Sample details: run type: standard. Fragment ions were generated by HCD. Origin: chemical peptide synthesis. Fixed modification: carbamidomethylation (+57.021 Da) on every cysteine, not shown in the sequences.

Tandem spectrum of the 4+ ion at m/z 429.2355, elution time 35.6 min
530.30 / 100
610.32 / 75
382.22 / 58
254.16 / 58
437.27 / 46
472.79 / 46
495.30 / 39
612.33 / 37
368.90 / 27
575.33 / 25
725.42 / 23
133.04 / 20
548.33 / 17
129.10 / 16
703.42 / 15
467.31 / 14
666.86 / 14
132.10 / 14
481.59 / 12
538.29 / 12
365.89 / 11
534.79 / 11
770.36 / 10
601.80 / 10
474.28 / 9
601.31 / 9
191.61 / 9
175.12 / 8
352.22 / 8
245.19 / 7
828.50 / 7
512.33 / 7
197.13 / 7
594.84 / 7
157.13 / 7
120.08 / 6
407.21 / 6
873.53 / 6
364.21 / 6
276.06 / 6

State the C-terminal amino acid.
R (arginine).

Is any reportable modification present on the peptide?
Negative.

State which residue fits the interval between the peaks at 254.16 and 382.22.
Gap: 128.06 | Match: glutamine (Q) | Residue mass: 128.06

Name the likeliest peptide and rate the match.
* RPQLCDAGLKTWLR - 0.99

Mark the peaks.
immonium C(cam): 133.04
y1: 175.12
b3(2+): 191.61
b2: 254.16
internal CD: 276.06
y5(2+): 352.22
b3-H2O: 364.21
b3: 382.22
y10(3+): 407.21
y7(2+): 437.27
a4: 467.31
y8(2+): 472.79
y3: 474.28
b4: 495.30
y9(2+): 530.30
y4: 575.33
y10-H2O(2+): 601.31
y10-NH3(2+): 601.80
y10(2+): 610.32
y11(2+): 666.86
y5: 703.42
b6: 770.36
y7: 873.53

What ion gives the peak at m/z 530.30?
Assignment for m/z 530.30: y9(2+), i.e. the last 9 residues (DAGLKTWLR), charge 2+.

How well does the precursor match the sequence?
The error is -0.9 ppm, given a calculated m/z of 429.2359.

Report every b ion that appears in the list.
b2, b3, b4 and b6.

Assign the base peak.
m/z 530.30 is assigned as y9(2+), that is, the last 9 residues (DAGLKTWLR), charge 2+.